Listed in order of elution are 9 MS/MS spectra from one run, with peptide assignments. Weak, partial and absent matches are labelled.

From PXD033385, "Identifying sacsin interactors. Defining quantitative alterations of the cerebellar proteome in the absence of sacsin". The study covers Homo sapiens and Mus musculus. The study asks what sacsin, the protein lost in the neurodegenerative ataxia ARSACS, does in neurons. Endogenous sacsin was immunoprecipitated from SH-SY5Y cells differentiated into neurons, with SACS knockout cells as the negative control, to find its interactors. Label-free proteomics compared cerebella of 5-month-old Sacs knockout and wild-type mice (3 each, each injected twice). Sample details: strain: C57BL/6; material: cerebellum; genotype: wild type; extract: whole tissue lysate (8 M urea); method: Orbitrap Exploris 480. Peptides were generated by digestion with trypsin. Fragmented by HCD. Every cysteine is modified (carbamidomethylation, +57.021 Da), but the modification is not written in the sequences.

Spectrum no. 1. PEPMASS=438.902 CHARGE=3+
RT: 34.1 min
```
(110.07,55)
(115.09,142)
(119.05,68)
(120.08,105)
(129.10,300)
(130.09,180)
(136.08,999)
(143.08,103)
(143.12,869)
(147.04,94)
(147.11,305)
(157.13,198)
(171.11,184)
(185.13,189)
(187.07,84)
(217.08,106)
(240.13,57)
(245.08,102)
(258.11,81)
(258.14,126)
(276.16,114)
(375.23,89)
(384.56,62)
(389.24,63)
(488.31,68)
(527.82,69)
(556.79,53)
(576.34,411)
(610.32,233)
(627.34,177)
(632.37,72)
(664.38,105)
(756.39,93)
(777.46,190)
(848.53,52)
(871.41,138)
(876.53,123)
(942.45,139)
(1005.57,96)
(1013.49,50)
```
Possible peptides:
1) GILAADES(-18.01)TGSIAK [25%]
2) GILAADEST(-18.01)GSIAK [5%]
Peak assignments, taking the likeliest candidate: y1 +K 147.11; y6 576.34; b2 +GI 171.11; y1-H2O 129.10; y1-NH3 130.09; y7-H2O 627.34; y8-H2O 756.39; y9-H2O 871.41; y10-H2O 942.45; y11-H2O 1013.49; a2 143.12; int GSI-H2O 240.13; int AAD 258.11; int GSI 258.14

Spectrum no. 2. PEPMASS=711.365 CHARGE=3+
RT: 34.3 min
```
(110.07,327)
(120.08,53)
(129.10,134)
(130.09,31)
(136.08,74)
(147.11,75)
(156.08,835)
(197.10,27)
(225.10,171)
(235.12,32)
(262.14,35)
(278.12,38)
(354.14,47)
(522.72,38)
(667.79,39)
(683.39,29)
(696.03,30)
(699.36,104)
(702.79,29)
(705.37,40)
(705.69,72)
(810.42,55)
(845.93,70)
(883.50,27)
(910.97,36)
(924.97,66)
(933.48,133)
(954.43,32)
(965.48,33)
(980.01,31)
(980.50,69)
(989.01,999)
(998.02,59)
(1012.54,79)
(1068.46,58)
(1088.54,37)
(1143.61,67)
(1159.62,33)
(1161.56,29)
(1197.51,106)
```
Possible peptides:
1) HYLAEVQKGEILSEEEQK as its M+2 isotope [50%]
2) M(+15.99)REIVLTQIGQCGNQIGAK [10%]
Peak assignments, taking the likeliest candidate: y1 +K 147.11; y10 1161.56; y1-H2O 129.10; y1-NH3 130.09; imm. H 110.07; imm. Y 136.08

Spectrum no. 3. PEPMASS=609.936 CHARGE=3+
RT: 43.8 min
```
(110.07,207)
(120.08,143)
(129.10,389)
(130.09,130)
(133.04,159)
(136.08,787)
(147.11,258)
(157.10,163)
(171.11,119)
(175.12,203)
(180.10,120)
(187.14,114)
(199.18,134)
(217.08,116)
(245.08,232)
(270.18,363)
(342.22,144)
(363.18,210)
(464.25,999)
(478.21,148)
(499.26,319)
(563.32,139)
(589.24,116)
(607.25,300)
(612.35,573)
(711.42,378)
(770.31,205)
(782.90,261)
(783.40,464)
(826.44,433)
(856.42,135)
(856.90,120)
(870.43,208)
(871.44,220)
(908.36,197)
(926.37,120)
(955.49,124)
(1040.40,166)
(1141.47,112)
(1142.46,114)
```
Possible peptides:
1) VGLIGSCTNSS(-18.01)YEDMGR [45%]
2) VGLIGSCTNS(-18.01)SYEDMGR [45%]
Peak assignments, taking the likeliest candidate: y1 +R 175.12; y3 +MG 363.18; y4 +D 478.21; y5 +E 607.25; y6 +Y 770.31; y8 +SS(-18.01) 926.37; y9 +N 1040.40; y10 +T 1141.47; b2 +VG 157.10; b3 +L 270.18; y5-H2O 589.24; y8-H2O 908.36; a2 129.10; imm. C(cam) 133.04; imm. Y 136.08

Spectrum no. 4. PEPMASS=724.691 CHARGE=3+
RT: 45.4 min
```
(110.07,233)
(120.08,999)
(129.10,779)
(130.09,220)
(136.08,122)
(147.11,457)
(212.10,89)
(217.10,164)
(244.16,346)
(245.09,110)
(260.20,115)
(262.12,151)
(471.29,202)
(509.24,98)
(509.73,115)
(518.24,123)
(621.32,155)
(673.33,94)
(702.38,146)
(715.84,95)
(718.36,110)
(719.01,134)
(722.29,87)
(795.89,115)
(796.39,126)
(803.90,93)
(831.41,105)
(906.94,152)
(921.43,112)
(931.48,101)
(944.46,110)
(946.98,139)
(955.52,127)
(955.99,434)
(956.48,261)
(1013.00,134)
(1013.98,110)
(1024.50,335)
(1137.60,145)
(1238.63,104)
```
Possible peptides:
1) FNGGGHINHTIFW(+31.99)TNLSPK [35%]
Peak assignments: y1 +K 147.11; y2 +P 244.16; y8 1024.50; y9 +I 1137.60; y10 +T 1238.63; y17++ 955.99; y18++ +N 1013.00; b2 +FN 262.12; b10++ 518.24; b16++ 921.43; y1-H2O 129.10; y1-NH3 130.09; y17-H2O++ 946.98; b2-NH3 245.09; b10-H2O++ 509.24; b10-NH3++ 509.73; precursor-NH3+++ 719.01; imm. H 110.07; imm. F 120.08

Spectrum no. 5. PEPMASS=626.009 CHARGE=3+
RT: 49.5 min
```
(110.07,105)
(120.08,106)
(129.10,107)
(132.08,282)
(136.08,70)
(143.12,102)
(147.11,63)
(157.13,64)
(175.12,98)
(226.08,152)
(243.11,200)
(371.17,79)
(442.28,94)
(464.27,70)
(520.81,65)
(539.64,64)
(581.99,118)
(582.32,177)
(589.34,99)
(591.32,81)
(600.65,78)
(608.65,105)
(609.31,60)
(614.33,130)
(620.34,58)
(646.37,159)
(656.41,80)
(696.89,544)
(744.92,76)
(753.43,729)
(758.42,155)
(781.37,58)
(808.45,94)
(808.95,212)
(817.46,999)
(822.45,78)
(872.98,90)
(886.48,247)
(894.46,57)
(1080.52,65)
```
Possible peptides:
1) NQQLTNHIRDTLPGLR [99%]
Mods: none
Monoisotopic mass: 1875.0075 Da
Stretches of unproven order: N1-Q2, R9-D10, T11-L12, P13-L15
Peak assignments: y1 +R 175.12; y4 +PGL 442.28; y6 +TL 656.41; y8++ +RD 464.27; y9++ +I 520.81; y10++ +H 589.34; y11++ +N 646.37; y12++ +T 696.89; y13++ +L 753.43; y14++ +Q 817.46; b2 +NQ 243.11; b3 +Q 371.17; y13-NH3++ 744.92; y14-H2O++ 808.45; y14-NH3++ 808.95; y15-NH3++ 872.98; b2-NH3 226.08; precursor-NH3+++ 620.34; imm. H 110.07

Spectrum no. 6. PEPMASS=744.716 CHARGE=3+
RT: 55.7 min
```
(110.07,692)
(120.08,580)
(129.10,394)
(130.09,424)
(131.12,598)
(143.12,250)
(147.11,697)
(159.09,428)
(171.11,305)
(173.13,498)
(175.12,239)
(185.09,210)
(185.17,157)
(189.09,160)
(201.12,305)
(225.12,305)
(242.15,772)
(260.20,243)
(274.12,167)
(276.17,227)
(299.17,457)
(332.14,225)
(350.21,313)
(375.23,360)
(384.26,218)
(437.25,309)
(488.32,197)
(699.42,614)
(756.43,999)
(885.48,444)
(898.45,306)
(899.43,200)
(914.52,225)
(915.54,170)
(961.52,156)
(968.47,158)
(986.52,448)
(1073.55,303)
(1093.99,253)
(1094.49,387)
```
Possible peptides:
1) MAELDQLPDESSSAKALVSLK [15%]
2) AIGVLTSGGDAQGM(+15.99)N(+0.98)AAVRAVTR [10%]
Peak assignments, taking the likeliest candidate: y1 +K 147.11; y2 +L 260.20; b8 898.45; y1-H2O 129.10; y1-NH3 130.09; y17-H2O++ 885.48

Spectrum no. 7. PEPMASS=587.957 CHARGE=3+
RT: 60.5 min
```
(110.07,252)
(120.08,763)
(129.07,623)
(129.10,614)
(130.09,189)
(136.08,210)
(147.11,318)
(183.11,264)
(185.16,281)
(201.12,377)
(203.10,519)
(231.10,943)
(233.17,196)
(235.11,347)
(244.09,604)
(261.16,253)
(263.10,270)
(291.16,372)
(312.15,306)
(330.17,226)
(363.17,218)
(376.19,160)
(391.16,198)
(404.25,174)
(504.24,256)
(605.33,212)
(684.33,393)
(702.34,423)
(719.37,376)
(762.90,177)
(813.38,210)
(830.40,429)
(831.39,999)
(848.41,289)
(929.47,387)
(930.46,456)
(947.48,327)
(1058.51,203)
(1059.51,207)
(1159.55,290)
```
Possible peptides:
1) GADFLVT(-18.01)EVENGGSLGSK [45%]
2) GADFLVTE(-18.01)VENGGSLGSK [35%]
3) GADFLVTEVE(-18.01)NGGSLGSK [10%]
Peak assignments, taking the likeliest candidate: y1 +K 147.11; y3 +GS 291.16; y4 +L 404.25; y7 +GGS 605.33; y8 +N 719.37; y9 +E 848.41; y10 +V 947.48; y12 +T(-18.01)E 1159.55; b2 +GA 129.07; b3 +D 244.09; b4 +F 391.16; b5 +L 504.24; y1-H2O 129.10; y1-NH3 130.09; y8-NH3 702.34; y9-H2O 830.40; y9-NH3 831.39; y10-H2O 929.47; y10-NH3 930.46; y11-H2O 1058.51; a4 363.17; int VT(-18.01) 183.11; int SL 201.12; int FL-CO 233.17; int DF-CO 235.11; int FL 261.16; int DF 263.10; int VT(-18.01)E 312.15; int DFL 376.19; imm. F 120.08; y11-H2O isotope 1059.51

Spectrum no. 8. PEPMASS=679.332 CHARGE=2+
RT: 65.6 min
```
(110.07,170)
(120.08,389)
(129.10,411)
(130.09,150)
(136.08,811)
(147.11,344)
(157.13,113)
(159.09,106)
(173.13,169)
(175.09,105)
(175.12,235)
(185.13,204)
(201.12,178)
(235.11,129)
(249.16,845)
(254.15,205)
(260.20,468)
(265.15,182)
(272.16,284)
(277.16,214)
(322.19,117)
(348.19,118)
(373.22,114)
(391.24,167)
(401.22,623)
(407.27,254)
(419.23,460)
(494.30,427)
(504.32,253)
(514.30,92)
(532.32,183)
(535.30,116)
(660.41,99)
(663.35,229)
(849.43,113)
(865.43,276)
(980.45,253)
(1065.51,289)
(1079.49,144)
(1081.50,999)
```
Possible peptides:
1) YITDW(+15.99)QNVFR [75%]
Peak assignments: y1 +R 175.12; y2 +F 322.19; y4 +NV 535.30; y5 +Q 663.35; y6 +W(+15.99) 865.43; y7 +D 980.45; y8 +T 1081.50; b2 +YI 277.16; a2 249.16; imm. F 120.08; imm. Y 136.08; imm. W 159.09

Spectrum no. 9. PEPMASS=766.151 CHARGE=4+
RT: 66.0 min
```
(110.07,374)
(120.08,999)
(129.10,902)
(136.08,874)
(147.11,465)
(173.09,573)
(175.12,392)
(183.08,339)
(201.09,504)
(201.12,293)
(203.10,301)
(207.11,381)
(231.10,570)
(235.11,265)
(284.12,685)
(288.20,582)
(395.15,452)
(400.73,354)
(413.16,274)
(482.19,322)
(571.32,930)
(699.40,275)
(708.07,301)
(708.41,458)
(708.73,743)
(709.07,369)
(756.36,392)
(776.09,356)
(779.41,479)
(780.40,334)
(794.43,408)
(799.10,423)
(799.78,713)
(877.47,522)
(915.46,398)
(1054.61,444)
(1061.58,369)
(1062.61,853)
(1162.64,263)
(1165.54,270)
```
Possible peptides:
1) EATESFASDPILYRP(+15.99)VAVALDTKGPEIR [15%]
2) EATESFASDP(+15.99)ILYRPVAVALDTKGPEIR [15%]
Peak assignments, taking the likeliest candidate: y1 +R 175.12; y2 +I 288.20; y5 +GPE 571.32; y6 +K 699.40; y7++ +T 400.73; y19++ 1062.61; y21+++ +SD 776.09; y22+++ +A 799.78; b2 +EA 201.09; b2-H2O 183.08; b3-H2O 284.12; b4-H2O 413.16; a2 173.09; int TE-CO 203.10; int SF-CO 207.11; int TE 231.10; int SF 235.11; imm. F 120.08; imm. Y 136.08